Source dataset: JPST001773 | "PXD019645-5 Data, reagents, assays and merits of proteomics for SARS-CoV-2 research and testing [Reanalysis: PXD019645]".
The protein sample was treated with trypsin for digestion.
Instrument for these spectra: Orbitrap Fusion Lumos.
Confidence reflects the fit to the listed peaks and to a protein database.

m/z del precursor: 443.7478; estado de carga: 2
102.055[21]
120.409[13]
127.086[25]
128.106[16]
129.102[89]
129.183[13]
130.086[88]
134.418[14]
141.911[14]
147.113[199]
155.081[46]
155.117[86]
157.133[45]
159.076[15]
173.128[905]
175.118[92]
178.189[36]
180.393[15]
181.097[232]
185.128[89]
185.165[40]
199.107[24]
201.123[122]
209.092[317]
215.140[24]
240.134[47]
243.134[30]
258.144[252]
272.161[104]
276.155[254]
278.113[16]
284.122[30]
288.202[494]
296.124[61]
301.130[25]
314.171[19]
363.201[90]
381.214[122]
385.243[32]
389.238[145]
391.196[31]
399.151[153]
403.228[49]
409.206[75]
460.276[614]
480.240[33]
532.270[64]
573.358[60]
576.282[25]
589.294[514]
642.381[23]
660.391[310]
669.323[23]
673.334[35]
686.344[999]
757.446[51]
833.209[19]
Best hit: EPSIALEK 0.99
Chemical formula: C39H67N9O14
Error: +0.3 ppm
Intensity explained: 38%
Bond coverage: 7 of 7
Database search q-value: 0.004
Observed mass: 885.481 Da
Stretches of unproven order: none
Ions assigned:
a1: 102.055
y1-H2O: 129.102
y1-NH3: 130.086
y1: 147.113
a2: 199.107
b2-H2O: 209.092
y2-H2O: 258.144
int. SIA: 272.161
y2: 276.155
b3-H2O: 296.124
int. ALE: 314.171
int. SIAL: 385.243
y3: 389.238
b4-H2O: 409.206
y4: 460.276
b5-H2O: 480.240
y5: 573.358
y6-H2O: 642.381
y6: 660.391
y7: 757.446